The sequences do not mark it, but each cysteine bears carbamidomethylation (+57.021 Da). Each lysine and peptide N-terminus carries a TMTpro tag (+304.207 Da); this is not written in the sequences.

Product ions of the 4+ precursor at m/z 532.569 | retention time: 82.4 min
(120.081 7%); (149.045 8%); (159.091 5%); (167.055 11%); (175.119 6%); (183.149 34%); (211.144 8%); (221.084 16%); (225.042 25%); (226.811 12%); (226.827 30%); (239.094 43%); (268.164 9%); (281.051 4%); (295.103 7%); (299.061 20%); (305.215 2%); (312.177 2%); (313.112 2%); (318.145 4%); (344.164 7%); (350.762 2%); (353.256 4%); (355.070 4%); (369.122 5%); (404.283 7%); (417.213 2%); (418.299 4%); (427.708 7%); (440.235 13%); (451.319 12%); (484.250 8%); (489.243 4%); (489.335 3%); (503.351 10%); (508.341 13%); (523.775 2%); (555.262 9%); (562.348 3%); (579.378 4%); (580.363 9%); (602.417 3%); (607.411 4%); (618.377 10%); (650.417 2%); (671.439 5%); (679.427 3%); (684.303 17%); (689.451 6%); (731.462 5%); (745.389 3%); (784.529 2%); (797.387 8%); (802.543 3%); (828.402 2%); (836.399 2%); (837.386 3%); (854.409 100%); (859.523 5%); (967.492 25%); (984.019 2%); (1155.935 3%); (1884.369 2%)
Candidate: VVVSLPYGVTEVEK - 90%
Modifications: only the fixed ones
Molecular formula: C86[13C]14H165N17[15N]4O28
Theoretical neutral mass: 2126.2484 Da
Explained intensity: 11%
Backbone bonds with an ion: 8 of 13
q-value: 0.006
Protein match: Cell shape-determining protein MreB (mreB, Q6MMA0)
Residues: 111-124
Order not fixed by the main ion series: P6-E11
Matched peaks:
305.22  tag ion
404.28  b1
451.32  y1
503.35  b2
562.35  y2-H2O
580.36  y2
602.42  b3
671.44  b4-H2O
679.43  y3
689.45  b4
784.53  b5-H2O
802.54  b5

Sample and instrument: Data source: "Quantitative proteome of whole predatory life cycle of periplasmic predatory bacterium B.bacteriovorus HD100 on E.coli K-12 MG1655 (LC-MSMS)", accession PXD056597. The sample was sourced from Bdellovibrio bacteriovorus HD100. The sample: strain: HD100 and K-12 MG1655; material: cell pellet; genotype: wild type; medium: Ca/HEPES buffer. The peptides result from digestion with trypsin. Instrument | Orbitrap Fusion Lumos.